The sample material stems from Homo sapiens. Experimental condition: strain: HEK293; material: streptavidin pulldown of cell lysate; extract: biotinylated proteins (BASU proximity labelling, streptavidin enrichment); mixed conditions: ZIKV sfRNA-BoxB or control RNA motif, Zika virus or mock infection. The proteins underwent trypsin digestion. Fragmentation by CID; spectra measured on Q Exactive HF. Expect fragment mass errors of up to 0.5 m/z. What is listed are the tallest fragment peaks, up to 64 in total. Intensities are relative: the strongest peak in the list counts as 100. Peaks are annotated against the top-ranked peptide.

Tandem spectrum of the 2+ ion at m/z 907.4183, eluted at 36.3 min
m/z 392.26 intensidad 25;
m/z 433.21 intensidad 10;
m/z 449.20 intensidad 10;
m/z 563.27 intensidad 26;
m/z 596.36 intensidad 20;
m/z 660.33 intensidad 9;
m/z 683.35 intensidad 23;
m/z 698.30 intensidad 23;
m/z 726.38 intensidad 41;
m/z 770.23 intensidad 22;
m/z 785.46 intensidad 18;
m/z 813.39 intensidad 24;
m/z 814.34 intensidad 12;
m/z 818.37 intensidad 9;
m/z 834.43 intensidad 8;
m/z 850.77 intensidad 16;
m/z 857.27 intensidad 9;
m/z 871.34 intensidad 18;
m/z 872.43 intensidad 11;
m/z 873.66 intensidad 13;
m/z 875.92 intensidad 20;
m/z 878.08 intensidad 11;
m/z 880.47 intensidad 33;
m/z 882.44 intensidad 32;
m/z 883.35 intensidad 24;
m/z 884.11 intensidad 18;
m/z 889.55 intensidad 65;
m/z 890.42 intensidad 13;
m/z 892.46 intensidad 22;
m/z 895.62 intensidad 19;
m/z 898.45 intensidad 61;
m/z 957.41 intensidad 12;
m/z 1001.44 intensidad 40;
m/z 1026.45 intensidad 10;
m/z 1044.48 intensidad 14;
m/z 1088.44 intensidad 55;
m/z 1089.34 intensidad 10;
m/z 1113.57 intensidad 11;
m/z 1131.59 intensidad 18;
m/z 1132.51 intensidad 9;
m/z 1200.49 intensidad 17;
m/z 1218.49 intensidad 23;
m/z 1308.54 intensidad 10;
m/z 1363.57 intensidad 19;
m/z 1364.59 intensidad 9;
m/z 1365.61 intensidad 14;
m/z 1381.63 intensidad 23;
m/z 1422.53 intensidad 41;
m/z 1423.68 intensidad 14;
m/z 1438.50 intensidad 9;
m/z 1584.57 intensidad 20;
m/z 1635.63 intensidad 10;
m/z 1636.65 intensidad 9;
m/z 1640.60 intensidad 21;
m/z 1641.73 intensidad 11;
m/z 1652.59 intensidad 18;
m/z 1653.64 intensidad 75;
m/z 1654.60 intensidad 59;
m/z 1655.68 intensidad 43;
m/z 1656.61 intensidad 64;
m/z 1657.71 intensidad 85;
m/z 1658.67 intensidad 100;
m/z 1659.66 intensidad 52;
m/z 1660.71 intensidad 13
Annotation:
392.26  b1
433.21  y5
449.20  b2
563.27  b4
596.36  y6
683.35  y7
698.30  a5
726.38  b5
770.23  y8
785.46  a6
813.39  b6
814.34  b6 isotope
857.27  y9
882.44  b7-18
898.45  precursor-18^2
957.41  b8
1001.44  y11
1026.45  b9-18
1044.48  b9
1088.44  y12
1089.34  y12 isotope
1113.57  b10-18
1131.59  b10
1132.51  b10 isotope
1200.49  b11-18
1218.49  b11
1308.54  y14
1363.57  b12-18
1364.59  b12-18 isotope
1365.61  y15
1381.63  b12
1422.53  y16
1423.68  y16 isotope
1438.50  b13
Top hit: (tmtpro)-SGGGYSSGSSSYGSGGR
Posterior probability: 99%
Molecular formula: C67[13C]7H113N21[15N]2O30
Explained intensity: 44%
Bonds covered: 12 of 16
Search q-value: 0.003
Protein: Keratin, type II cytoskeletal 2 epidermal (KRT2, P35908)
Residues: 528-544
Taxon: Homo sapiens
Residues whose order the peaks leave open: S7-G8, S14-R17